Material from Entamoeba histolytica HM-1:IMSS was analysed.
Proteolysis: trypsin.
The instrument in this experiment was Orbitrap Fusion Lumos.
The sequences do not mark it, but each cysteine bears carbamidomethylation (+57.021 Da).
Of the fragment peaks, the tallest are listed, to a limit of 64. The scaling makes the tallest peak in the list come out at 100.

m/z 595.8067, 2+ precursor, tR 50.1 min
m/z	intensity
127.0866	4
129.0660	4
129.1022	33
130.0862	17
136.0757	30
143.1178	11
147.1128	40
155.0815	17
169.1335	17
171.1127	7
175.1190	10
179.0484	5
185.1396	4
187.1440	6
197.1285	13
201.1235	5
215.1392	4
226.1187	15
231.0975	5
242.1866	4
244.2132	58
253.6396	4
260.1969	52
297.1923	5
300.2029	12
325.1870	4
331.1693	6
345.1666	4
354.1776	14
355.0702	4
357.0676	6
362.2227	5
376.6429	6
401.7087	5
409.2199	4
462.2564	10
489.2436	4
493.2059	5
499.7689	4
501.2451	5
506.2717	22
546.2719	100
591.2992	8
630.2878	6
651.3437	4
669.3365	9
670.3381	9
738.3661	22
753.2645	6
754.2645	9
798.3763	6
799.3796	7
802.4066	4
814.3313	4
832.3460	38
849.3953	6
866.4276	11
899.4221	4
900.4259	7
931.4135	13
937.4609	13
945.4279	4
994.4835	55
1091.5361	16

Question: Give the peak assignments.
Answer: 546.2719 [y10^2], 994.4835 [y9], 260.1969 [y2], 147.1128 [y1], 129.1022 [y1-H2O], 738.3661 [y6], 130.0862 [y1-NH3], 169.1335 [a2], 155.0815 [int(PG)], 1091.5361 [y10], 226.1187 [int(PGA)], 354.1776 [int(PGAQ)], 931.4135 [b9], 197.1285 [b2], 937.4609 [y8], 866.4276 [y7], 462.2564 [y4], 591.2992 [y5], 849.3953 [y7-NH3], 630.2878 [int(PGAQFE)], 798.3763 [b8-H2O], 297.1923 [a4], 501.2451 [int(PGAQF)], 242.1866 [y2-H2O], 129.0660 [int(GA)], 127.0866 [int(PG-CO)], 325.1870 [b4]

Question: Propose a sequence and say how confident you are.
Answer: VPGAQFESDIK (99%)
Looks chimeric with: QCSHAADITEYPSFR, charge 3, m/z 594.60; its peaks: 175.1190 [y1], 409.2199 [y3], 506.2717 [y4], 669.3365 [y5], 899.4221 [y7]